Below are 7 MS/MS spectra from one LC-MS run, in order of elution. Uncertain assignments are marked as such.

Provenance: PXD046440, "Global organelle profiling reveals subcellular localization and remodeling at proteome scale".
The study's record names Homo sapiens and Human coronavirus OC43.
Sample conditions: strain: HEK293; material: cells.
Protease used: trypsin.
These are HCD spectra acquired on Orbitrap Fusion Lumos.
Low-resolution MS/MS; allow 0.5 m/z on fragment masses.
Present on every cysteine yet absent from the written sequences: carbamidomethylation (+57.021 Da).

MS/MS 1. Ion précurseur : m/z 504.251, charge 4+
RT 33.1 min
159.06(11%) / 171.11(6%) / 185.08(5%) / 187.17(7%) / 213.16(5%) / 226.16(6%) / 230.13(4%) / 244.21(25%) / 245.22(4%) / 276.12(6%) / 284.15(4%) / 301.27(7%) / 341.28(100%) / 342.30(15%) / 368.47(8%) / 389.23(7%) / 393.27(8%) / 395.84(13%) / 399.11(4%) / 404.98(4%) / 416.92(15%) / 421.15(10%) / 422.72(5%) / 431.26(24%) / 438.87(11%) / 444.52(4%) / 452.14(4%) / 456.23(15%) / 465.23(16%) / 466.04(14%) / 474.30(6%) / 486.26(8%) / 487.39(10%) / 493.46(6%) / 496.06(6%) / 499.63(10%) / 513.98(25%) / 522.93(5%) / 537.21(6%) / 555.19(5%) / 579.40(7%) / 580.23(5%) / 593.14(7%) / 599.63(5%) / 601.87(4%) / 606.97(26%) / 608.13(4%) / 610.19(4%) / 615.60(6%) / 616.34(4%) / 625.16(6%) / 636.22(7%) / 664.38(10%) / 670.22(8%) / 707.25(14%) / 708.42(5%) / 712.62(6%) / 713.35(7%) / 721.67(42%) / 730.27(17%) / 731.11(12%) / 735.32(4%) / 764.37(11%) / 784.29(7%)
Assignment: ETAHWKPPPWNDVDPPK
Estimated probability: 90%
Calculated monoisotopic mass: 2012.9745 Da
Backbone bonds with an ion: 9 of 16
Precursor neutral mass: 2012.975 Da
Peak annotations: 159.06 imm. W | 244.21 y2 | 284.15 b3-18 | 341.28 y3 | 421.15 b4-18 | 456.23 y4 | 465.23 b8-18^2 | 474.30 b8^2 | 487.39 b12^3 | 513.98 b9-18^2 | 522.93 b9^2 | 555.19 y5 | 606.97 b10-18^2 | 625.16 b5 | 670.22 y6 | 721.67 b12-18^2 or b12-17^2 | 730.27 b12^2 | 735.32 b6-18 | 784.29 y7

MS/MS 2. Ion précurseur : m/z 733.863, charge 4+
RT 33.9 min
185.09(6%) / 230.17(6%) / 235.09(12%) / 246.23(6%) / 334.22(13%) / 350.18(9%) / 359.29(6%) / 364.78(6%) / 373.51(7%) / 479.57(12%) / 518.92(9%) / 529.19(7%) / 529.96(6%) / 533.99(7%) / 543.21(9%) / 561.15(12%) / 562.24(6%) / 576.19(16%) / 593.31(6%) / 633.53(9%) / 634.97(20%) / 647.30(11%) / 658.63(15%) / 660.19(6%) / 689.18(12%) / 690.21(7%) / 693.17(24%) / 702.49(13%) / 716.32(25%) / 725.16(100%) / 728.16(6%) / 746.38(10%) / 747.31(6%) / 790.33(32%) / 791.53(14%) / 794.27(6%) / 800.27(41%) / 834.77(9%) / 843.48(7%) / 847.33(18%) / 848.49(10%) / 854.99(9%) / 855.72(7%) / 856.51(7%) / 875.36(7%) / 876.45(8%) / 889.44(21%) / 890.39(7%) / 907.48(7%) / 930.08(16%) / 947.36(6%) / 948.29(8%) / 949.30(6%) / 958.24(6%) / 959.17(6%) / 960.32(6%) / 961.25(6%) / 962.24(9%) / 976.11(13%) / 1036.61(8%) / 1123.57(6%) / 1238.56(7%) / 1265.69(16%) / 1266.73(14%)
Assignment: PASNM(+15.99)QTETVMQPHVPHAITVSVANEK
Estimated probability: 95%
Calculated monoisotopic mass: 2931.4219 Da
Backbone bonds with an ion: 7 of 26
Precursor neutral mass: 2931.423 Da
Peak annotations: 543.21 y5-17 | 633.53 y12^2 | 634.97 b17^3 | 647.30 y6 | 716.32 b13^2 | 746.38 y7 or b7 | 800.27 y15^2 | 834.77 b15^2 | 847.33 y8 | 848.49 y8 13C | 854.99 y16-18^2 or y23^3 | 875.36 b8 | 948.29 a9 | 1265.69 y12 | 1266.73 y12 13C

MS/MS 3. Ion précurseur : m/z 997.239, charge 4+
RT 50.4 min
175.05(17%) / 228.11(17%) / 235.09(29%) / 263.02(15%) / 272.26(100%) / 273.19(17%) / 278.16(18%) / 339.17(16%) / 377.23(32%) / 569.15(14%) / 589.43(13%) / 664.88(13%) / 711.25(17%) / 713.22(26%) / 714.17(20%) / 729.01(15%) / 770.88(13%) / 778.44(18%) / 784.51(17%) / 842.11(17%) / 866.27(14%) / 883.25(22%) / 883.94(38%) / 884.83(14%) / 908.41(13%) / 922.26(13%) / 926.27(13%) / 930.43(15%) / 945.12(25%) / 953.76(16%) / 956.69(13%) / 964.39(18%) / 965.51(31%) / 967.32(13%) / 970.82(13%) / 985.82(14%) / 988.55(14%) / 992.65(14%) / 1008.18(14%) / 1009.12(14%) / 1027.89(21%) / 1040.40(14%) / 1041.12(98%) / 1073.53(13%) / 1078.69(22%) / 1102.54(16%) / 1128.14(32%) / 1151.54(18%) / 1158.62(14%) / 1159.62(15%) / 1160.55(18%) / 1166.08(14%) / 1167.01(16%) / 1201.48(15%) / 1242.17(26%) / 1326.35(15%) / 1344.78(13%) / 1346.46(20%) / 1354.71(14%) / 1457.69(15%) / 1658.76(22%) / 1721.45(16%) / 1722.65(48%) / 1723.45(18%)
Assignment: VYNLDFNPPHVHGIDDVTGEPLVQQEDDKPEAVAAR isolated at M+1
Estimated probability: 60%
Next best: VYNLDFNPPHVHGIDDVTGEPLVQ(+0.98)QEDDKPEAVAAR (5%)
Precursor neutral mass: 3984.927 Da (M+1 peak)
Peak annotations for the leading candidate: 175.05 y1 | 228.11 y2-18 | 235.09 a2 | 263.02 b2 | 377.23 b3 | 664.88 y12^2 | 713.22 y7 | 729.01 y13^2 | 778.44 y14^2 | 866.27 b7 | 883.94 y16^2 | 930.43 y26^3 | 956.69 y9 | 992.65 parent-18^4 | 1078.69 y30^3 | 1166.08 y32^3 | 1167.01 b31^3 | 1457.69 b26^2

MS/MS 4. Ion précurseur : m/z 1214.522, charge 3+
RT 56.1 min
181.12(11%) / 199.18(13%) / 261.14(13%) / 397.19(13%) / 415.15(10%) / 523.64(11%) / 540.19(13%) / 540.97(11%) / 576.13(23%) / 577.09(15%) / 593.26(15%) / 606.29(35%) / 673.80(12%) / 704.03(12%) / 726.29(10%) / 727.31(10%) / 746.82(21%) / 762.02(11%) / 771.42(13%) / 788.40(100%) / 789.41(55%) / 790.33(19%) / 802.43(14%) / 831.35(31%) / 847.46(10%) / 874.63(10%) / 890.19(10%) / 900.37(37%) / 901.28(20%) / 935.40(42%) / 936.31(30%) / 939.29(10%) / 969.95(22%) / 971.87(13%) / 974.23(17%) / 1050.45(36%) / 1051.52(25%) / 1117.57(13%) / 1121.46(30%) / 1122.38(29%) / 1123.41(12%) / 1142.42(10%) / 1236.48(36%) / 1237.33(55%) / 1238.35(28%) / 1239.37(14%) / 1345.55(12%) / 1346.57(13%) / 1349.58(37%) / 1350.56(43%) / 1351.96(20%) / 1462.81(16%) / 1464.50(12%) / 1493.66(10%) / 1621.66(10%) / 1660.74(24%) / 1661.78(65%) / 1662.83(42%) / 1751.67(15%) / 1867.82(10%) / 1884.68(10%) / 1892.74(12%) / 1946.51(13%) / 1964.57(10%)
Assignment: VNEHGS(+79.97)PVSEDNFEEGSSPTLLDADFPDSDLNK
Estimated probability: 90%
Calculated monoisotopic mass: 3640.5366 Da
Backbone bonds with an ion: 14 of 32
Precursor neutral mass: 3640.544 Da
Peak annotations: 261.14 y2 | 576.13 y5 | 606.29 b6-98 | 746.82 b13^2 | 788.40 y7 | 789.41 y7 13C | 802.43 b8-98 or b14-18^2 | 831.35 y15^2 | 874.63 y16^2 | 900.37 b8 | 901.28 b8 13C | 935.40 y8 | 936.31 y8 13C | 939.29 b17-17^2 or b17-18^2 | 1050.45 y9 | 1051.52 y9 13C | 1121.46 y10 | 1236.48 y11 | 1349.58 y12 | 1462.81 y13 | 1464.50 a13 | 1621.66 b14 | 1660.74 y15

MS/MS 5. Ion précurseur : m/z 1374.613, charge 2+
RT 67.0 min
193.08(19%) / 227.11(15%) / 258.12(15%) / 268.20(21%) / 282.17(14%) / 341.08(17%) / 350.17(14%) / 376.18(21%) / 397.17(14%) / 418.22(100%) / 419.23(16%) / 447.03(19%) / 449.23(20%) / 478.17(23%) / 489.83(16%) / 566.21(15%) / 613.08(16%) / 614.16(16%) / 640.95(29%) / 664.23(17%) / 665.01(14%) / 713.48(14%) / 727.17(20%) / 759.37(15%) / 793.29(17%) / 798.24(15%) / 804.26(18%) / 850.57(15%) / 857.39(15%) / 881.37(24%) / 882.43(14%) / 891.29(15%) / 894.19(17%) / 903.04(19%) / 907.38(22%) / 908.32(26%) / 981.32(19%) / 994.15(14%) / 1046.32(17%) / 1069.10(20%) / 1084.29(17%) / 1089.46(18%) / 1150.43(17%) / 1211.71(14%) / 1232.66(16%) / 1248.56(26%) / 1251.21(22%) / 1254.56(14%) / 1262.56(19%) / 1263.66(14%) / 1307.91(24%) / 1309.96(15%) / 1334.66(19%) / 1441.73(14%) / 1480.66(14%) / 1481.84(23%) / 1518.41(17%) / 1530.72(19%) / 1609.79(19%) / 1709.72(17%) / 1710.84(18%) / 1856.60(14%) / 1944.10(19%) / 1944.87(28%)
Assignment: GYEQYYSFTQFALELN(+0.98)EMDPSSK
Estimated probability: 60%
Next best: GYEQYYSFTQFALELNEMDPSSK isolated at M+1 (25%)
Precursor neutral mass: 2747.211 Da
Peak annotations for the leading candidate: 193.08 a2 | 350.17 b3 | 418.22 y4 | 419.23 y4 13C | 478.17 b4 | 664.23 y6 | 793.29 y7 | 804.26 b6 | 891.29 b7 or y8-17 | 908.32 y8 | 1150.43 y10 | 1334.66 y12 | 1609.79 y14 | 1709.72 b14-18 | 1944.87 y17

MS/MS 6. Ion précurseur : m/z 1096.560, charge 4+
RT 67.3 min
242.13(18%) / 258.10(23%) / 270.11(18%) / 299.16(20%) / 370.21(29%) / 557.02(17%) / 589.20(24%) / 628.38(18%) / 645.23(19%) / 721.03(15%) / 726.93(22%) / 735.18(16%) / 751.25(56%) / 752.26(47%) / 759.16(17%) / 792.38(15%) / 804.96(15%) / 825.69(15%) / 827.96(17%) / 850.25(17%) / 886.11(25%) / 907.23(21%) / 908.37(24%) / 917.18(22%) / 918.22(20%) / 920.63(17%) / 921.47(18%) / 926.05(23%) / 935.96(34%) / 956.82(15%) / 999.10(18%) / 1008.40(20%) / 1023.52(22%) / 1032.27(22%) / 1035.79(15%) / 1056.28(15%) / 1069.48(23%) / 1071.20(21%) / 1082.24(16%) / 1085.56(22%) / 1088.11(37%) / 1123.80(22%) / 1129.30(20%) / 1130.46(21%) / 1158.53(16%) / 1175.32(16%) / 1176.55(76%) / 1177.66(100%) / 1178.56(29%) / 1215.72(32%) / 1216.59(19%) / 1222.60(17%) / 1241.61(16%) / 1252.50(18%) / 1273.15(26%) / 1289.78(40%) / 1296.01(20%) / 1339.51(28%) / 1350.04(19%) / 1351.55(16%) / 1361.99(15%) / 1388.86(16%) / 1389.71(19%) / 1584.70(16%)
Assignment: AGLQEEAQQLRDEIEELNAAINLCQQQLPATGVPITHQR isolated at M+1
Estimated probability: 85%
Calculated monoisotopic mass: 4381.2085 Da
Backbone bonds with an ion: 13 of 38
Precursor neutral mass: 4382.211 Da (M+1 peak)
Peak annotations: 242.13 b3 | 370.21 b4 | 628.38 b6 | 645.23 y12^2 | 751.25 y6 | 850.25 y7 | 907.23 y8 | 920.63 b16^2 | 1008.40 y9 | 1069.48 b19^2 | 1158.53 y21^2 or y11-18 | 1176.55 y11 | 1215.72 y22^2 | 1252.50 y33^3 | 1289.78 y12 | 1339.51 b12

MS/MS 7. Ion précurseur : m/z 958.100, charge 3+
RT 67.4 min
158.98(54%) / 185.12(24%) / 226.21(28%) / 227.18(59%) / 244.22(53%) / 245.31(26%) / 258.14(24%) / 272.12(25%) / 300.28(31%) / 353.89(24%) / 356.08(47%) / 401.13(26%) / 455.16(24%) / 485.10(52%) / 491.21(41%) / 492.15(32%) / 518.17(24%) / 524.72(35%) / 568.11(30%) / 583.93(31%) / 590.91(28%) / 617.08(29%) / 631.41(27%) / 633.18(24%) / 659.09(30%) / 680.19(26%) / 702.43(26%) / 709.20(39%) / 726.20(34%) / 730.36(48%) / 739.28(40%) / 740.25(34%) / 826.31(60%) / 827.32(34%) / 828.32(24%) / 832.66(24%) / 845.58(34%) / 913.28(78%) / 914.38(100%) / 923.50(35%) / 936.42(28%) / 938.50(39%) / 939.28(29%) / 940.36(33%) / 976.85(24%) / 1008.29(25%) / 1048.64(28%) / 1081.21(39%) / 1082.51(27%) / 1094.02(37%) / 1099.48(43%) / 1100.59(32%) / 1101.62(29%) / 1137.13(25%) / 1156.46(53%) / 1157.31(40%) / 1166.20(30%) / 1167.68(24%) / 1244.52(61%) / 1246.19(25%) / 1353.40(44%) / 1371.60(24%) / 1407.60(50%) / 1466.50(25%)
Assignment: KEDDFLNNAMSSLYSGWSSFTTGASR isolated at M+1
Estimated probability: 40%
Next best: KEDDFLN(+0.98)NAMSSLYSGWSSFTTGASR (20%); KEDDFLNN(+0.98)AMSSLYSGWSSFTTGASR (15%)
Precursor neutral mass: 2871.278 Da (M+1 peak)
Peak annotations for the leading candidate: 158.98 imm. W | 258.14 b2 | 356.08 b3-17 | 491.21 y5 | 633.18 b11^2 | 739.28 y7 | 826.31 y8 | 827.32 y8 13C | 913.28 y9 | 1082.51 y10-17 | 1099.48 y10 | 1100.59 y10 13C | 1156.46 y11 | 1157.31 y11 13C